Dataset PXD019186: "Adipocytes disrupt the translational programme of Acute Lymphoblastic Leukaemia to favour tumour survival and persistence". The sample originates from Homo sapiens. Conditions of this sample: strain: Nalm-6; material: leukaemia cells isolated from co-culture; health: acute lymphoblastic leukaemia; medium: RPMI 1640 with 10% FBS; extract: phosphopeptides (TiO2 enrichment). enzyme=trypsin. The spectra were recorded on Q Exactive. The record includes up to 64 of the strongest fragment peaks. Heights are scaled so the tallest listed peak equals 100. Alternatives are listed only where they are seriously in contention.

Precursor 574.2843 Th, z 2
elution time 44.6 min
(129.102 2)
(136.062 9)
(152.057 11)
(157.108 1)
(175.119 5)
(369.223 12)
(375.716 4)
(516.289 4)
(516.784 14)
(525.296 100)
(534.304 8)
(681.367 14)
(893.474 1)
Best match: RLSPSAS[Phospho]PPR (confidence 0.65); alternatively RLS[Phospho]PSASPPR (confidence 0.15); alternatively RLSPS[Phospho]ASPPR (confidence 0.10)
The doubt is over which residue is modified.
Protein: Serine/arginine repetitive matrix protein 1 (SRRM1, Q8IYB3)
Protein positions: 387-396
Organism: Homo sapiens
Precursor neutral mass: 1146.554 Da
Ion assignments under the best match: {"157.108": "y1-H2O", "175.119": "y1", "369.223": "y3", "525.296": "parent-H3PO4^2+", "681.367": "b7-H3PO4", "893.474": "y9-H3PO4"}